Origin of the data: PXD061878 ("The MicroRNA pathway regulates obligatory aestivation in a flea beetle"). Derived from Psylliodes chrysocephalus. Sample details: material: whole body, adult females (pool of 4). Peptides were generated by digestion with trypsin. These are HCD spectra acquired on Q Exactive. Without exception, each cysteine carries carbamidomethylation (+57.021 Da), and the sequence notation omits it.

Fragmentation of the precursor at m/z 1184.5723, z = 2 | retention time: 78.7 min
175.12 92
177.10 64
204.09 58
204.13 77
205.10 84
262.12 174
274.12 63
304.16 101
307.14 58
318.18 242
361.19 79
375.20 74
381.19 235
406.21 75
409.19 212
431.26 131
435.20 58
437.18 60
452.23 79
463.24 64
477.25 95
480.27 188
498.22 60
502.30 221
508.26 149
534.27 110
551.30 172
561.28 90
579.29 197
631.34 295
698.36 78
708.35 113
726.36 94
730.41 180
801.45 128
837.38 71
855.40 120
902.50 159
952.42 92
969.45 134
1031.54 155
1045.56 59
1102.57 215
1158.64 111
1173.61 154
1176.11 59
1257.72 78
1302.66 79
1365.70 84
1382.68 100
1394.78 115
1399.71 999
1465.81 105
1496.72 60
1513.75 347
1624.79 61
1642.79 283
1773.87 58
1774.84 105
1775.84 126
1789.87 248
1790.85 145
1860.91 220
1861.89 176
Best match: GFGFVAFENPEAAETAVEALNGK (confidence 0.99)
PTMs: none | Calculated monoisotopic mass: 2367.1383 Da | Intensity explained: 74% | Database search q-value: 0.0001 | Protein match: Polyadenylate-binding protein (PSYICH_LOCUS4465, A0A9P0CNQ4) | Residues: 233-255 | Stretches of unproven order: G1-F2, G22-K23
Fragment matches: y2 = 204.13, y3 = 318.18, y4 = 431.26, y5 = 502.30, y6 = 631.34, y7 = 730.41, y8 = 801.45, y9 = 902.50, y10 = 1031.54, y11 = 1102.57, y12 = 1173.61, y13 = 1302.66, y14 = 1399.71, y15 = 1513.75, y16 = 1642.79, y17 = 1789.87, y18 = 1860.91, b2 = 205.10, b3 = 262.12, b4 = 409.19, b5 = 508.26, b6 = 579.29, b7 = 726.36, b8 = 855.40, b9 = 969.45, y14-NH3 = 1382.68, y15-NH3 = 1496.72, y16-H2O = 1624.79, b6-H2O = 561.28, b7-H2O = 708.35, b9-NH3 = 952.42, a2 = 177.10, a4 = 381.19, a6 = 551.30, a7 = 698.36, GFV internal = 304.16, GFVA internal = 375.20, PEAAE internal = 498.22